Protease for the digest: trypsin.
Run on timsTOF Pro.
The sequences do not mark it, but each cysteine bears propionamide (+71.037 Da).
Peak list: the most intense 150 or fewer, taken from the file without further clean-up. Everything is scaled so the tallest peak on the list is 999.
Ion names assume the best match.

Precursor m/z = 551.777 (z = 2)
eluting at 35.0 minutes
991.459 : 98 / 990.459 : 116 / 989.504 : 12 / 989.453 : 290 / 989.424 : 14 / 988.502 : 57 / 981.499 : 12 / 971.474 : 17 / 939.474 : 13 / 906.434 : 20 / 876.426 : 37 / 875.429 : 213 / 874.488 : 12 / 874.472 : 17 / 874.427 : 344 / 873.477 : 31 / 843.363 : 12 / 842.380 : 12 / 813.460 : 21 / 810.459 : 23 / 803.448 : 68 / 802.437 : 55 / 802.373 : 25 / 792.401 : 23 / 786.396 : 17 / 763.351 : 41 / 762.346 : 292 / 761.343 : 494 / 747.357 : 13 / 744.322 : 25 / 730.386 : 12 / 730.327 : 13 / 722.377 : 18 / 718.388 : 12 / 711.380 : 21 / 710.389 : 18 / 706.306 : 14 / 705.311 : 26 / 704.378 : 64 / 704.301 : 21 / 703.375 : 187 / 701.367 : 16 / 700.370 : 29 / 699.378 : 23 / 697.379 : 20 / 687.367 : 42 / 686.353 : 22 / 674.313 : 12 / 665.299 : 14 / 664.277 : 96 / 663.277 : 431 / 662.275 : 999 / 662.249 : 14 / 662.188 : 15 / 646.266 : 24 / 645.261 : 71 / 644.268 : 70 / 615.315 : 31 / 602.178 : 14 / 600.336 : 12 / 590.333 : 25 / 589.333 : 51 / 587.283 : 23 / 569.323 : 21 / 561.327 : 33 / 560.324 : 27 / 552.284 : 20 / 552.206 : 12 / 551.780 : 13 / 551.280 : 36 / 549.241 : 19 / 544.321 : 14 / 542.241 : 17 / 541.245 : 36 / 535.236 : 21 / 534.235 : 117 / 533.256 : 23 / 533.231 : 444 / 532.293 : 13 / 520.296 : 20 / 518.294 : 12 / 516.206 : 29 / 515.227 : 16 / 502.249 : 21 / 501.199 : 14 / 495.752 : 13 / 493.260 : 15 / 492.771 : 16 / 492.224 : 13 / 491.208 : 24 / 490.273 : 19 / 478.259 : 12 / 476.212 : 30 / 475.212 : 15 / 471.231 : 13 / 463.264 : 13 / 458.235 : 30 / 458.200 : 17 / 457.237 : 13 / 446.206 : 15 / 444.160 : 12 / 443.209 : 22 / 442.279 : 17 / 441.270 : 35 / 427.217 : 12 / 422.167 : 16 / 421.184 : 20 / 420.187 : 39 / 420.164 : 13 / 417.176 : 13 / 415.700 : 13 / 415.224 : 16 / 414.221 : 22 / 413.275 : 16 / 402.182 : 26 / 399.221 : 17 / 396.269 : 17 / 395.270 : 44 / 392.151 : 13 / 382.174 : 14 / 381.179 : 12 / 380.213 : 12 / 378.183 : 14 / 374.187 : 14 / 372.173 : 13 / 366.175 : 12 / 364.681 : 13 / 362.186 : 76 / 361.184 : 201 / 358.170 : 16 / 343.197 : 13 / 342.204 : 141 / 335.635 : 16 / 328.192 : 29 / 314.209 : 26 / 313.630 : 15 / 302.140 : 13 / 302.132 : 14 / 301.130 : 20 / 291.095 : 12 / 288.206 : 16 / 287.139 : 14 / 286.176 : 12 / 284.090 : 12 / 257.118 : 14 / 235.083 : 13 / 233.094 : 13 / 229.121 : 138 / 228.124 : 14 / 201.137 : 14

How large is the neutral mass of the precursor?
First m/z − 1.00728, then × 2: 1101.539 Da.

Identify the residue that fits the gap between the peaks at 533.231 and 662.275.
Gap of 129.044 observed, consistent with residue mass 129.043 for glutamate (E).

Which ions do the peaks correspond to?
- y(3) +EGR, 361.184
- y(4) +D, 476.212
- y(5) +G, 533.231
- y(6) +E, 662.275
- y(7) +V, 761.343
- y(7)++, 381.179
- y(8) +L, 874.427
- y(9) +D, 989.453
- b(2) +ID, 229.121
- b(3) +L, 342.204
- b(4) +V, 441.270
- y(4)-H2O, 458.200
- y(5)-H2O, 515.227
- y(5)-NH3, 516.206
- y(6)-H2O, 644.268
- y(7)-NH3, 744.322
- y(7)-H2O++, 372.173
- a(3), 314.209
- a(4), 413.275
- LVEG internal, 399.221
- y(3) isotope, 362.186
- y(5) isotope, 534.235
- y(5) 2nd isotope, 535.236
- y(6) isotope, 663.277
- y(6) 2nd isotope, 664.277
- y(7) isotope, 762.346
- y(7) 2nd isotope, 763.351
- y(8) isotope, 875.429
- y(8) 2nd isotope, 876.426
- y(9) isotope, 990.459
- y(9) 2nd isotope, 991.459

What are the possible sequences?
IDLVEGDEGR
Estimated confidence: 0.99

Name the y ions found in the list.
y3, y4, y5, y6, y7, y8 and y9.

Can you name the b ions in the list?
b2, b3 and b4.

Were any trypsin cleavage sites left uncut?
Zero.